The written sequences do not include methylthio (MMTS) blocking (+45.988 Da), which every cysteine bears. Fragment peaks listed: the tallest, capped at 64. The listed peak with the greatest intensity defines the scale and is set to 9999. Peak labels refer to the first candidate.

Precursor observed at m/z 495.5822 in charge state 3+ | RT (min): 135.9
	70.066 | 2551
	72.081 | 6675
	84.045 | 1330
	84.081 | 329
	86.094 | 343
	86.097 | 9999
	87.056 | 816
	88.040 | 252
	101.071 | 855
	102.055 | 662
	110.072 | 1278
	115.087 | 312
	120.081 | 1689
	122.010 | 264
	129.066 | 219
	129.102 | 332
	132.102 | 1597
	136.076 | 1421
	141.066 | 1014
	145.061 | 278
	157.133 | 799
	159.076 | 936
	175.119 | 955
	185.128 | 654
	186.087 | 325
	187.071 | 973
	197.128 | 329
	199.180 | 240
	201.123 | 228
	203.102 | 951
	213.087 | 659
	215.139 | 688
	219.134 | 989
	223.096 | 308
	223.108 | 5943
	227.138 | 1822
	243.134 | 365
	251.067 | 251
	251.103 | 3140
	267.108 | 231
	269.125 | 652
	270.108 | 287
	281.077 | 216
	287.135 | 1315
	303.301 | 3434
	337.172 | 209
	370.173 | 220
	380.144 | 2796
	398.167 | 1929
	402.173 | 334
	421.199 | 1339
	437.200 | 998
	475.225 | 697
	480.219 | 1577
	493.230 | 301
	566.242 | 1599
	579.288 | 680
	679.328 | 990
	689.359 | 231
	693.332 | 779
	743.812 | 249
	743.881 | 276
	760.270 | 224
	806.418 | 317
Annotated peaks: 72.081 = imm(V) | 84.045 = imm(E-H2O) | 86.097 = imm(L/I) | 87.056 = imm(N) | 102.055 = imm(E) | 110.072 = imm(H) | 175.119 = y1 | 267.108 = b2 | 437.200 = y3 | 480.219 = b4 | 566.242 = y4 | 579.288 = b5 | 679.328 = y5 | 693.332 = b6 | 806.418 = b7
Matches:
- HENVVNLIEICR, 0.99
Mods: only the fixed ones
Chemical formula: C62H105N19O19S2
Calculated mass: 1483.7276 Da
Precursor mass error: -1.9 ppm
Protein match: Cyclin-dependent kinase 9 (Cdk9, Q99J95)
Position in protein: 75-86
Protein's organism: Mus musculus
Observed mass: 1483.725 Da

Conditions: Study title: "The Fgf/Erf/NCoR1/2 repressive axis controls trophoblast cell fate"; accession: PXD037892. Organism: Mus musculus. Anti-FLAG M2 co-immunoprecipitation from nuclear extracts of Tbl1x-3xFlag trophoblast stem cells; on-bead trypsin/LysC digestion; nano RSLC coupled to Orbitrap Fusion Lumos or Q Exactive HF. The enzyme used for digestion was trypsin. MS2 fragmentation method: HCD.